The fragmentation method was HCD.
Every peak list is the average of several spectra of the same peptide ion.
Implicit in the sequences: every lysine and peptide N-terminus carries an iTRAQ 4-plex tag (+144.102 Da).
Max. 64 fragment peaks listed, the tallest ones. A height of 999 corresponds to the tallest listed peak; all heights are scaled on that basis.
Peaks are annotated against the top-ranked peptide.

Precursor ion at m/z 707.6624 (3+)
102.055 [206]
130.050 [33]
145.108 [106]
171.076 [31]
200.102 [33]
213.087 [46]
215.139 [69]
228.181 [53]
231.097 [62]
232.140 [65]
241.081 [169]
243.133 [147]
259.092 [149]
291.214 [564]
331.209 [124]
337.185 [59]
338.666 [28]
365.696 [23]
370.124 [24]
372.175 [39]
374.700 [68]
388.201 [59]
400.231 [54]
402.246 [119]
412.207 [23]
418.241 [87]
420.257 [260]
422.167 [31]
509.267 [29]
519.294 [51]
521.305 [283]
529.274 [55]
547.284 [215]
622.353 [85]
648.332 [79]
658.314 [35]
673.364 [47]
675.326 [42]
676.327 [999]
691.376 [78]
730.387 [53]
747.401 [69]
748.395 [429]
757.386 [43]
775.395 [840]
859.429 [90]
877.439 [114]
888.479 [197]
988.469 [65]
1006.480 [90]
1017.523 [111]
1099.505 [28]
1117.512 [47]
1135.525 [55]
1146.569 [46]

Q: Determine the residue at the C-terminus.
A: That is lysine (K).

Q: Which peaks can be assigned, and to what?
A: 102.055 (imm. E) | 145.108 (cleaved tag) | 213.087 (int(TE-H2O)) | 215.139 (int(LE-CO)) | 231.097 (int(TE)) | 232.140 (b1) | 241.081 (int(EE-H2O)) | 243.133 (int(LE)) | 259.092 (int(EE)) | 291.214 (y1) | 331.209 (b2) | 372.175 (int(LEE)) | 374.700 (y6-H3PO4++) | 400.231 (b3-H2O) | 402.246 (y2-H2O) | 418.241 (b3) | 420.257 (y2) | 519.294 (a4) | 521.305 (y3) | 529.274 (b4-H2O) | 547.284 (b4) | 622.353 (y4) | 648.332 (a5) | 658.314 (b5-H2O) | 676.327 (b5) | 691.376 (y5-H3PO4) | 747.401 (a6) | 748.395 (y6-H3PO4) | 757.386 (b6-H2O) | 775.395 (b6) | 877.439 (y7-H3PO4) | 888.479 (b7) | 1006.480 (y8-H3PO4) | 1017.523 (b8) | 1135.525 (y9-H3PO4) | 1146.569 (b9)

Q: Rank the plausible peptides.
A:
* SVSEEVLEEEGS[+79.9663]TTEK, 0.98

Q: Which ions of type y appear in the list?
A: y1, y2, y3 and y4.

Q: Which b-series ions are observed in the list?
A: b1, b2, b3, b4, b5, b6, b7, b8 and b9.